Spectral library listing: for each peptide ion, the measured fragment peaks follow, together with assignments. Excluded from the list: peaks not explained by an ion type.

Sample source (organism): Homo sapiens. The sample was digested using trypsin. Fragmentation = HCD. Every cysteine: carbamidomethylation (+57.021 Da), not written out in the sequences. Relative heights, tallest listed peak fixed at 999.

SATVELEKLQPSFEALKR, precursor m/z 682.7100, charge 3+
(159.08,274) [b2]
(173.13,402) [internal TV-CO]
(175.12,289) [y1]
(183.11,48) [internal TV-H2O]
(201.12,244) [internal TV]
(229.12,91) [internal VE]
(242.11,232) [b3-H2O]
(260.12,180) [b3]
(330.17,48) [internal TVE]
(341.18,49) [b4-H2O]
(474.27,107) [y8 2+]
(487.33,95) [y4]
(616.37,113) [y5]
(658.89,54) [y11 2+]
(763.45,81) [y6]
(844.48,107) [y14 2+]
(850.48,111) [y7]
(947.53,999) [y8]
(1075.58,198) [y9]
(1188.67,169) [y10]
Probability correct: 99%

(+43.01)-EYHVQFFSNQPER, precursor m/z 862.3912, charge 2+
(120.08,327) [immonium F]
(136.08,465) [immonium Y]
(173.06,124) [b1]
(175.12,540) [y1]
(209.14,296) [internal HV-CO]
(226.12,103) [internal QP]
(237.13,228) [internal HV]
(301.13,306) [internal YH]
(384.19,297) [y3-NH3]
(400.20,91) [internal YHV]
(401.22,246) [y3]
(445.18,401) [a3]
(473.18,778) [b3]
(572.25,241) [b4]
(694.85,94) [y11 2+]
(730.35,318) [y6]
(877.41,452) [y7]
(1024.49,804) [y8]
(1134.53,128) [y9-H2O]
(1135.52,263) [y9-NH3]
(1152.54,999) [y9]
(1251.61,881) [y10]
Probability correct: 99%

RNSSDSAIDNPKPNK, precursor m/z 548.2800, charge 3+
(129.10,218) [y1-H2O]
(130.09,67) [y1-NH3]
(147.11,79) [y1]
(212.10,84) [internal NP]
(226.15,326) [internal PK]
(230.08,46) [internal DN]
(261.16,52) [y2]
(292.18,67) [y5 2+]
(340.20,99) [y3-H2O]
(341.18,69) [y3-NH3]
(350.65,48) [b7-H2O 2+]
(358.21,449) [y3]
(486.30,62) [y4]
(560.24,335) [b5]
(583.36,223) [y5]
(629.26,187) [b6-H2O]
(647.27,354) [b6]
(680.37,62) [y6-NH3]
(690.32,290) [a7]
(697.40,119) [y6]
(700.30,55) [b7-H2O]
(718.31,999) [b7]
(795.40,110) [y7-NH3]
(803.40,87) [a8]
(812.43,270) [y7]
(831.40,91) [b8]
(925.51,54) [y8]
(946.42,230) [b9]
(1060.46,99) [b10]
Probability correct: 90%

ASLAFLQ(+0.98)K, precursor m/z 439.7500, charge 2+
(120.08,300) [immonium F]
(129.10,128) [y1-H2O]
(130.09,52) [y1-NH3]
(131.08,266) [a2]
(147.11,133) [y1]
(159.08,121) [b2]
(173.13,150) [internal SL-CO]
(191.12,66) [internal AF-CO]
(201.12,83) [internal SL]
(219.11,105) [internal AF]
(233.16,303) [internal FL-CO]
(244.17,63) [a3]
(254.15,144) [b3-H2O]
(258.15,145) [y2-H2O]
(261.16,112) [internal FL]
(276.16,252) [y2]
(389.24,246) [y3]
(536.31,323) [y4]
(607.35,999) [y5]
(720.44,549) [y6]
(807.46,108) [y7]
(808.47,108) [y7 13C]
Probability correct: 90%

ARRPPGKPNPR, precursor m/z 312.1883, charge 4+
(112.09,103) [immonium R-NH3]
(136.59,129) [y2 2+]
(175.12,426) [y1]
(192.63,154) [b3 2+]
(211.12,73) [b2-NH3]
(212.10,71) [internal PN]
(242.14,140) [y4 2+]
(254.16,90) [y2-H2O]
(255.15,120) [y2-NH3]
(272.17,999) [y2]
(318.19,248) [b6 2+]
(367.22,169) [b3-NH3]
(369.19,73) [y3-NH3]
(373.72,98) [b7-NH3 2+]
(380.23,70) [internal PPGK]
(382.24,500) [b7 2+]
(383.22,218) [y7 2+]
(386.21,181) [y3]
(431.75,105) [y8 2+]
(483.27,441) [y4]
(618.35,144) [b6-NH3]
(668.38,77) [y6]
Probability correct: 99%